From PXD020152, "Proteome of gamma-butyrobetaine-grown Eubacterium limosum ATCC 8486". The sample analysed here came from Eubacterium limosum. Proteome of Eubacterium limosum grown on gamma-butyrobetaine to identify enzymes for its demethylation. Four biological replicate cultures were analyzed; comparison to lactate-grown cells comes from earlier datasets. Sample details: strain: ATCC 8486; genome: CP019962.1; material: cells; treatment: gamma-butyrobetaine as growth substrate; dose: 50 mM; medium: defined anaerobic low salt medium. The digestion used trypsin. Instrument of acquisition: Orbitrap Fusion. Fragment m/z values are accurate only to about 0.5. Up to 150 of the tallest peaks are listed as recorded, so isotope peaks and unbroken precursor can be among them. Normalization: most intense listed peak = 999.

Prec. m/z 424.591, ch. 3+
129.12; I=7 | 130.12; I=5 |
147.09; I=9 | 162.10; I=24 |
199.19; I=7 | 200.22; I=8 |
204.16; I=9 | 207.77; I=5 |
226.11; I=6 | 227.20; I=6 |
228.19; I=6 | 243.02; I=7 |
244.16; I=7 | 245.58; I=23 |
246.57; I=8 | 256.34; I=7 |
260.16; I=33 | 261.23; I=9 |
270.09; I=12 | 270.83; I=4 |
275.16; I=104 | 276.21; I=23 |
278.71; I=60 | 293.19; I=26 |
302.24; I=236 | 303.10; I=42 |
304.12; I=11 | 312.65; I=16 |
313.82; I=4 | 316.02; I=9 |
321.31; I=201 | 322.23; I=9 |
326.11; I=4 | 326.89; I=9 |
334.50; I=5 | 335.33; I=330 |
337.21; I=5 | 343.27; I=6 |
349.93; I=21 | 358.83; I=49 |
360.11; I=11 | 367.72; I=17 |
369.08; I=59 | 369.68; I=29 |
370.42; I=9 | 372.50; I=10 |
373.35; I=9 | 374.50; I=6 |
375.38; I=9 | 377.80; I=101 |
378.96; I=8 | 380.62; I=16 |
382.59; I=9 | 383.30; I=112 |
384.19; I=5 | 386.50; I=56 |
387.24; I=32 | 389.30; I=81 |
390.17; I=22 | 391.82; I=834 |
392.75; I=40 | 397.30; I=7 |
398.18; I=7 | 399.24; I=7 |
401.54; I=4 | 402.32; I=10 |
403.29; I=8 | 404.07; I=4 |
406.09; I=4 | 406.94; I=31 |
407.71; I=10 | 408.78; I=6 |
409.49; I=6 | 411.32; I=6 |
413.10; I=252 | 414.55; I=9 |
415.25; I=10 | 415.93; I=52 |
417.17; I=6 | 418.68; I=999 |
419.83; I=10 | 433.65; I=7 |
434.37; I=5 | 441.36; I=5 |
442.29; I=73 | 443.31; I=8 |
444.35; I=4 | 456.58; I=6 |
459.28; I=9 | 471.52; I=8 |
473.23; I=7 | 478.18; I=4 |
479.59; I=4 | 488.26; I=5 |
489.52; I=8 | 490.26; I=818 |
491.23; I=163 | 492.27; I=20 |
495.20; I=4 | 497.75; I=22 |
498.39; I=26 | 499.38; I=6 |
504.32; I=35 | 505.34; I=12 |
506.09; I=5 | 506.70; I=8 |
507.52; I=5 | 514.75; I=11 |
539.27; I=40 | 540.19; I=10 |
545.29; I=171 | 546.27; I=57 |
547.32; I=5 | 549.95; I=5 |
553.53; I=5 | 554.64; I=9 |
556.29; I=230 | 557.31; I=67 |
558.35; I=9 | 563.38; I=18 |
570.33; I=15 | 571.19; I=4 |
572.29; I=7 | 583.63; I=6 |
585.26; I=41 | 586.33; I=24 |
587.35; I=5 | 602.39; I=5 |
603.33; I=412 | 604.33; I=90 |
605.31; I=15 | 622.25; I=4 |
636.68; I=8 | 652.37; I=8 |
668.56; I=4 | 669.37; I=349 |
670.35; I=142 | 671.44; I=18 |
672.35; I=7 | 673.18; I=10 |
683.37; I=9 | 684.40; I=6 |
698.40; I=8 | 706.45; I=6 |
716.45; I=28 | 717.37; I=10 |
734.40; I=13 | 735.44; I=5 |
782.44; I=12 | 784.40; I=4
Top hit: DKVVNILTELK
Confidence: 0.99
Chemical formula: C57H102N14O18
Matched intensity: 67%
Cleavages seen: 6 of 10
Fragment ions:
y2	260.16
b5++	278.71
y5++	302.24
b6++	335.33
y6++	358.83
y3	389.30
y3 isotope	390.17
b7++	391.82
y7++	415.93
precursor-H2O+++	418.68
y4	490.26
y4 isotope	491.23
b5-NH3	539.27
b5-NH3 isotope	540.19
b5	556.29
b5 isotope	557.31
y5	603.33
y5 isotope	604.33
b6	669.37
b6 isotope	670.35
y6	716.45
y6 isotope	717.37